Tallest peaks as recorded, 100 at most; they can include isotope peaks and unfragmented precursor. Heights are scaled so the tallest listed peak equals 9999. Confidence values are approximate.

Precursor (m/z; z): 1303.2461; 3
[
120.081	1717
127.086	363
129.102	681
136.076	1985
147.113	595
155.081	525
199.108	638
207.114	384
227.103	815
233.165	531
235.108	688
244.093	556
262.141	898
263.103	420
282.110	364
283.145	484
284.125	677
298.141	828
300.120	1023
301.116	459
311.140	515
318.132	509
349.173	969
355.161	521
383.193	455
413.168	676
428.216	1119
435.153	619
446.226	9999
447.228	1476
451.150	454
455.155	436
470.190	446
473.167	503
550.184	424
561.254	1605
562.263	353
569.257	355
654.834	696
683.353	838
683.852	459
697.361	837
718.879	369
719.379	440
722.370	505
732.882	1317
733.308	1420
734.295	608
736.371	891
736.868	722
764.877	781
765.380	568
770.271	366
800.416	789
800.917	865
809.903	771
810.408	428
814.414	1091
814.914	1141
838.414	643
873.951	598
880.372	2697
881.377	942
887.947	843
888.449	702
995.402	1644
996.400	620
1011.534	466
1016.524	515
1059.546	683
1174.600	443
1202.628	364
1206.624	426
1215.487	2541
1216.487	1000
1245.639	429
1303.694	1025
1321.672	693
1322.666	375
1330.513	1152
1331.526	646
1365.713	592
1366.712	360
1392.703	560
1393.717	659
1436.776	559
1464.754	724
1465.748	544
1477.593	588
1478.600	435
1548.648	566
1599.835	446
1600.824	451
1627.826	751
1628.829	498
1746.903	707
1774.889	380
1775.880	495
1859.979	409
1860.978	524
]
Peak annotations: y1 (147.113), y2 (262.141), y3 (349.173), y4 (446.226), y5 (561.254), y7 (733.308), y8 (880.372), y9 (995.402), y11 (1215.487), y12 (1330.513), y13 (1477.593), b4 (383.193), b6 (569.257), b7 (697.361), b9 (1016.524), b12 (1393.717), b13 (1464.754), b13(2+) (732.882), b14 (1627.826), b14(2+) (814.414), b15 (1774.889), b15(2+) (887.947), y4-18 (428.216), a2 (129.102), a15 (1746.903), int(GP-28) (127.086), int(GP) (155.081), int(PE-28) (199.108), int(YA-28) (207.114), int(PE) (227.103), int(YA) (235.108), int(GDA) (244.093), int(FD) (263.103), int(DPS-18) (282.110), int(YF-28) (283.145), int(GPE) (284.125), int(PEA) (298.141), int(DPS) (300.120), int(GGDA) (301.116), int(YF) (311.140), int(GPEA) (355.161), int(PEAD) (413.168), int(DFGD) (435.153), int(DGYD) (451.150), F immonium (120.081), Y immonium (136.076), y4+i (447.228), b14(2+)+i (814.914), y8+i (881.377), b15(2+)+i (888.449), y9+i (996.400), y11+i (1216.487), y12+i (1331.526), b13+i (1465.748), y13+i (1478.600), b14+i (1628.829), b15+i (1775.880)
Sequences that fit:
  VGPEADKYRLTYAYFIGGDAGDAFDGYDFGDDPSDK (99%)
Elemental formula: C176H243N41O61
Calculated monoisotopic mass: 3906.7173 Da
Protein: Fibrinogen gamma chain (FGG, A0A6J2DFB1)
Protein positions: 293-328
Protein's organism: Zalophus californianus
Order not shown by the fragments: V1-E4, A5-D6, Y8-R9, L10-Y12, I16-A23, G26-Y27, G30-D31

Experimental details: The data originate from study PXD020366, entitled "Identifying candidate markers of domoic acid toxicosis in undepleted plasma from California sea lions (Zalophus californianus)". This one is from Zalophus californianus. Plasma diluted, reduced (DTT), alkylated (chloroacetamide), LysC/trypsin digested, C18 spin-column cleanup; nanoLC C18 65 min gradient on Orbitrap Fusion Lumos, positive mode, data-dependent HCD, high-resolution MS1 and MS2, label-free MS1 quantification. Experimental condition: material: plasma, undepleted. enzyme=trypsin. For these measurements the instrument was Orbitrap Fusion Lumos.